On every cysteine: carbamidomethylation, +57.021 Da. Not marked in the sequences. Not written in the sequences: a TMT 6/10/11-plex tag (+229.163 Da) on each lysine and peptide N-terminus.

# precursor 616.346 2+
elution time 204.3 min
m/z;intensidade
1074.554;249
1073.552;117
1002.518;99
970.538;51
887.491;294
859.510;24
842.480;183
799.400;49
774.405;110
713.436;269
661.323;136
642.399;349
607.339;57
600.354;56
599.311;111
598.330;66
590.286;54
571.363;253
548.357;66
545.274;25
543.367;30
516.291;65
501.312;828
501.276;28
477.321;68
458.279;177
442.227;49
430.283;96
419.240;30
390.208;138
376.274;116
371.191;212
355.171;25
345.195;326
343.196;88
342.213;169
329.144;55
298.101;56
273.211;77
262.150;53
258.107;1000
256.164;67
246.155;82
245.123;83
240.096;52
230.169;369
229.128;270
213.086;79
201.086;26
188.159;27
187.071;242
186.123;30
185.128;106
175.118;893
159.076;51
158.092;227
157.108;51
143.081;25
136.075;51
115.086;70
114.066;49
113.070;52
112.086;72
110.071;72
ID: DLLAAEQSR (confidence 99%)
Calculated monoisotopic mass: 1230.6771 Da; Intensity explained: 61%; Cleavages seen: 8 of 8; Measured neutral mass: 1230.677 Da
Labelled peaks: 112.086 [imm R-NH3] | 115.086 [AA-CO internal] | 143.081 [AA internal] | 157.108 [y1-H2O+] | 158.092 [y1-NH3+] | 175.118 [y1+] | 185.128 [LA internal] | 201.086 [AE internal] | 230.169 [cleaved tag] | 240.096 [EQ-H2O internal] | 245.123 [y2-NH3+] | 256.164 [LAA internal] | 258.107 [EQ internal] | 262.150 [y2+] | 329.144 [AEQ internal] | 345.195 [b1+] | 390.208 [y3+] | 430.283 [a2+] | 458.279 [b2+] | 543.367 [a3+] | 571.363 [b3+] | 590.286 [y5+] | 607.339 [parent-H2O++] | 642.399 [b4+] | 661.323 [y6+] | 713.436 [b5+] | 774.405 [y7+] | 842.480 [b6+] | 887.491 [y8+] | 970.538 [b7+]

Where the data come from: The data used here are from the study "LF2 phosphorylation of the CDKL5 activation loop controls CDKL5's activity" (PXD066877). The sample was taken from Chlamydomonas reinhardtii. Sample details: method: TMT 6-plex, Q Exactive Plus. Proteolysis was carried out with trypsin. Tandem mass spectra were obtained by HCD.